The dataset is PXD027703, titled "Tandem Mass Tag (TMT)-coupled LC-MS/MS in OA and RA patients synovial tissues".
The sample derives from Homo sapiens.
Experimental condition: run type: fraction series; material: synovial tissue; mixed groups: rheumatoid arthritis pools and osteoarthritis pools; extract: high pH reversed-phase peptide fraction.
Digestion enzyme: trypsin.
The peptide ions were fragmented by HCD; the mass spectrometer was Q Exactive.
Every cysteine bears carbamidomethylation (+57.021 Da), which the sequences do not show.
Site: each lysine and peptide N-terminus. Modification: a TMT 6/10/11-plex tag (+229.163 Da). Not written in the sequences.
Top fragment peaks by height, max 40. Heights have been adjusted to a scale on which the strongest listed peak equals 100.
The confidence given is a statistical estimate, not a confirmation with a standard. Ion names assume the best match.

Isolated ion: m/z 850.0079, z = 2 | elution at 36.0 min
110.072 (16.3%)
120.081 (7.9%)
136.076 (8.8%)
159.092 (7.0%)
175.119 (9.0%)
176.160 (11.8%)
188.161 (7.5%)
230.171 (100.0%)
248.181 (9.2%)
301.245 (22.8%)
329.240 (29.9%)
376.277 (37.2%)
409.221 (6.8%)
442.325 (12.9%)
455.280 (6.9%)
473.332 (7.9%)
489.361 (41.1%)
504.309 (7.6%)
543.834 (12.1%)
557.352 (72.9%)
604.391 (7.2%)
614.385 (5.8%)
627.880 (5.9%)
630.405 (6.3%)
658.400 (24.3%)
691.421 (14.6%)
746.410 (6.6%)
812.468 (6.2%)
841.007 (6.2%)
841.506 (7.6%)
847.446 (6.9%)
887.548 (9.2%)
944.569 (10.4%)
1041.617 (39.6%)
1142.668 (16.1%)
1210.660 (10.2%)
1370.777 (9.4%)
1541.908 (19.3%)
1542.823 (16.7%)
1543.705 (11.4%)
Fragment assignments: 376.277: y1 +K, 489.361: y2 +L, 604.391: y3 +D, 691.421: y4 +S, 887.548: y6 +PV, 944.569: y7 +G, 1041.617: y8 +P, 1142.668: y9 +T, 1370.777: y11 +LD, 329.240: b1 +V, 442.325: b2 +L, 557.352: b3 +D, 658.400: b4 +T, 812.468: b6 +PG, 1210.660: b10, 301.245: a1, 630.405: a4, 841.007: precursor-H2O 2+, 230.171: tag ion, 841.506: precursor-H2O 2+ iso1
Possible peptides:
1) VLDTPGPVSDLK [99%]
Modifications: only the fixed ones
Theoretical neutral mass: 1697.9969 Da
Error: +2.5 ppm
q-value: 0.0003
Residues the ladder does not order: P7-V8